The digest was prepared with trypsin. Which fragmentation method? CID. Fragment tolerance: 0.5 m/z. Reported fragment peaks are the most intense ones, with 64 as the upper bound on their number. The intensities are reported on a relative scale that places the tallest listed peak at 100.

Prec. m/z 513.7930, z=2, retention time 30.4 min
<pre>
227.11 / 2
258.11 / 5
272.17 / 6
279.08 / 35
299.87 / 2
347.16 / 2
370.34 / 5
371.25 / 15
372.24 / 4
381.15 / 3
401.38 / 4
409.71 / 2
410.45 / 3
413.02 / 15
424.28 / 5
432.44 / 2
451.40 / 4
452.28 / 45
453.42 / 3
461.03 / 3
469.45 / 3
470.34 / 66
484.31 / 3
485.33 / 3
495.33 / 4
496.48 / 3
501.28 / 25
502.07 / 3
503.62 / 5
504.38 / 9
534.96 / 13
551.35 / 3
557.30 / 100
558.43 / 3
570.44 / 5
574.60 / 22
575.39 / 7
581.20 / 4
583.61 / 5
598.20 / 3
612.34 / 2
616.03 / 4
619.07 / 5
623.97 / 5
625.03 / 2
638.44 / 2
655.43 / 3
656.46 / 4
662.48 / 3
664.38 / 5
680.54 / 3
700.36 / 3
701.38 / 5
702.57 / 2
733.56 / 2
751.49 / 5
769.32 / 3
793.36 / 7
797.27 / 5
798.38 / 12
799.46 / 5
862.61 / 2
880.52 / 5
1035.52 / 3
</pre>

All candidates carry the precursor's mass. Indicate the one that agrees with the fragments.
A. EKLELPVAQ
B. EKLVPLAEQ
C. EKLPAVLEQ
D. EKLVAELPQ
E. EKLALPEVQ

Final answer: B, EKLVPLAEQ.

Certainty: very high
Peak assignments: 347.16 y(3), 371.25 b(3), 372.24 b(3) iso1, 452.28 b(4)-H2O, 470.34 b(4), 557.30 y(5), 558.43 y(5) iso1, 638.44 y(6)-H2O, 656.46 y(6), 662.48 b(6)-H2O, 680.54 b(6), 733.56 b(7)-H2O, 862.61 b(8)-H2O